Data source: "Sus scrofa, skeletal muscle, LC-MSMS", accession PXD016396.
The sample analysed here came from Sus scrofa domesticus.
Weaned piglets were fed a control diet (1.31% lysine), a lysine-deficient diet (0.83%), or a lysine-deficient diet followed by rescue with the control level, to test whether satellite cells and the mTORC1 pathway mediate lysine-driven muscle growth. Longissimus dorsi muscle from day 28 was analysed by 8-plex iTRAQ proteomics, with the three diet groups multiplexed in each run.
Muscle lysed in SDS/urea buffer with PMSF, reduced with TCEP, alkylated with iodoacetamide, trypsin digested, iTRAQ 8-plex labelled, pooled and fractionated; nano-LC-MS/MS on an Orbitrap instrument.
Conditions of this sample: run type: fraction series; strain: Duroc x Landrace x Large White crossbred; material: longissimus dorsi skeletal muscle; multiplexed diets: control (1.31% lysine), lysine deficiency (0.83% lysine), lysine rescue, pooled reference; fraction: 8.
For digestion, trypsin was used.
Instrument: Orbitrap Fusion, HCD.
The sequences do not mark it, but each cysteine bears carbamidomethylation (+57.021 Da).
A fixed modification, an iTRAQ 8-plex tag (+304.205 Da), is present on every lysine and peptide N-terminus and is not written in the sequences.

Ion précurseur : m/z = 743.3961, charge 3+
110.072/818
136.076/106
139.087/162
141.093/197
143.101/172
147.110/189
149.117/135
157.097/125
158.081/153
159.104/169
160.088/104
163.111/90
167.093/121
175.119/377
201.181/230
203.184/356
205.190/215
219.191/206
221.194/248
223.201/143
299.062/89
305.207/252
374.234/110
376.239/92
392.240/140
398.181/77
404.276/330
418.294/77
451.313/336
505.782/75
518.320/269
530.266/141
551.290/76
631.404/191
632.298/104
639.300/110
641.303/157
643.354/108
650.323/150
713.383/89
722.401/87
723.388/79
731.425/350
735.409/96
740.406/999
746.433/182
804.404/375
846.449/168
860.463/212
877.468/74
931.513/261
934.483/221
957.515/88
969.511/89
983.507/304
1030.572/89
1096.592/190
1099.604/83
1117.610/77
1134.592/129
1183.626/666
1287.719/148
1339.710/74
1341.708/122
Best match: VNIN[Deamidated]GGAVSLGHPIGM[Oxidation]SGAR
Reliability: probable, 85%
Could also be: VNIN[Deamidated]GGAVSLGHP[Oxidation]IGMSGAR - unlikely, 15%
Positional isomers that this scan does not fully resolve.
Modified residues: deamidation on N4 and oxidation on M16 | Share of listed intensity explained: 43% | Bond coverage: 11 of 19 | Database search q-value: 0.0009 | Source protein: Acetyl-CoA acetyltransferase, mitochondrial (ACAT1, A0A4X1UYA3) | Residues: 421-440 | Organism: Sus scrofa
Assigned peaks, assuming the first: 740.41 = y8-CH4SO, 110.07 = immonium H, 175.12 = y1, 804.40 = y8, 404.28 = b1, 983.51 = b18-NH3²⁺, 518.32 = b2, 931.51 = b7, 934.48 = y10-CH4SO, 860.46 = b6, 631.40 = b3, 746.43 = b4, 1287.72 = b11, 530.27 = y6-CH4SO, 1134.59 = y12-CH4SO, 643.35 = y7-CH4SO, 1030.57 = b8, 1099.60 = b9-H2O, 1117.61 = b9